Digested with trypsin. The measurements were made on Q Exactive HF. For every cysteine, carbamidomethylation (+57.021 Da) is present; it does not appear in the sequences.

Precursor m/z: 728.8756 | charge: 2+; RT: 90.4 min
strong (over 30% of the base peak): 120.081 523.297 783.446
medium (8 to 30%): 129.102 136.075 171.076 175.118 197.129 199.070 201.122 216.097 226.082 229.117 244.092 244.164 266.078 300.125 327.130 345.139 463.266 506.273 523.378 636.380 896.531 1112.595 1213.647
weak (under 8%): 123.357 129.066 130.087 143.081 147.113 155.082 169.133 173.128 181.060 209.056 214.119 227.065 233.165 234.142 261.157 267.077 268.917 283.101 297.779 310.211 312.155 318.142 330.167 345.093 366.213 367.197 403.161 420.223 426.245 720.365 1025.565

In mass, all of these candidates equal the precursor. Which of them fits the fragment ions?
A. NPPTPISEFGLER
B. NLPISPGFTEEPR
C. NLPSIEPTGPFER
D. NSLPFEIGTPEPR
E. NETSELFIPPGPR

Final answer: E, NETSELFIPPGPR.

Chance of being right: 99%
What each peak is:
175.118,y1
426.245,y4
523.297,y5
636.380,y6
783.446,y7
896.531,y8
1025.565,y9
1112.595,y10
1213.647,y11
244.092,b2
345.139,b3
506.273,y5-NH3
226.082,b2-H2O
227.065,b2-NH3
327.130,b3-H2O
216.097,a2
720.365,precursor-NH3 2+
155.082,int PG
233.165,int LF-CO
261.157,int LF
312.155,int SEL-H2O
330.167,int SEL
120.081,Imm-F